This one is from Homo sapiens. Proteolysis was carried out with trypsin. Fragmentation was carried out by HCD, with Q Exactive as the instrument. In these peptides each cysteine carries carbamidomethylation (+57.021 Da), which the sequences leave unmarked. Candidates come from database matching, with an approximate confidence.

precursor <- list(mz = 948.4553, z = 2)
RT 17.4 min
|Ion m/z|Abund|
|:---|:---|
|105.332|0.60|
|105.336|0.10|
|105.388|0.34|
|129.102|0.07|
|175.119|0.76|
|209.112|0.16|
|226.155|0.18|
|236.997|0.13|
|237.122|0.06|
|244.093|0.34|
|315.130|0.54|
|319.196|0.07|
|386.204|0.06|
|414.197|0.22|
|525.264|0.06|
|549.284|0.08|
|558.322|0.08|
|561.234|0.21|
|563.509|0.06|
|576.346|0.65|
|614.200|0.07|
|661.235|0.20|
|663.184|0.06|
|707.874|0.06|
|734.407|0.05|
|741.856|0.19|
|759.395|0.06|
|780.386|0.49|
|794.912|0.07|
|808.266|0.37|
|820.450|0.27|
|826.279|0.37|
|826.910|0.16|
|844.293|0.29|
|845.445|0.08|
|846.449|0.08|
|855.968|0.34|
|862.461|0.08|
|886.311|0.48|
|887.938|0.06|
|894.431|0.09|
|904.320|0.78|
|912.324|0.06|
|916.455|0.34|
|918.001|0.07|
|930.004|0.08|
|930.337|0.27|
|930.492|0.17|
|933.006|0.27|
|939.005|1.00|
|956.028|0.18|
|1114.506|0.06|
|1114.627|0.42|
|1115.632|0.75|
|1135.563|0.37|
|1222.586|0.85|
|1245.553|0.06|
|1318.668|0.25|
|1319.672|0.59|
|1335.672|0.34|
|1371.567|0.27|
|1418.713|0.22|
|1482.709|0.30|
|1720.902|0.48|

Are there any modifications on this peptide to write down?
Yes, report oxidation on M5.

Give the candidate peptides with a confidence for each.
DQAVM[Oxidation]ISGESGAGKTEATK, 99%

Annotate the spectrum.
1222.59  y13
315.13  b3
1135.56  y12
244.09  b2
916.46  precursor-CH4SO++
1335.67  y14
1482.71  y15
414.20  b4
1418.71  y15-CH4SO
561.23  b5
741.86  y15++
826.91  y17++
846.45  y9-NH3 isotope
549.28  y5
862.46  y9
845.45  y9-NH3
794.91  y17-CH4SO++
129.10  y1-H2O
319.20  y3
386.20  a4
734.41  y7

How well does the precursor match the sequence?
The calculated value is m/z 948.4544, and the resulting error is +1.0 ppm.

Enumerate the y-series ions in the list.
y3, y5, y7, y9, y12, y13, y14, y15 and y17.

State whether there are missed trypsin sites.
1; cleavage was missed after K14.

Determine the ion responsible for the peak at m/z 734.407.
That peak, m/z 734.407, is y7: the last 7 residues (GKTEATK), charge 1+.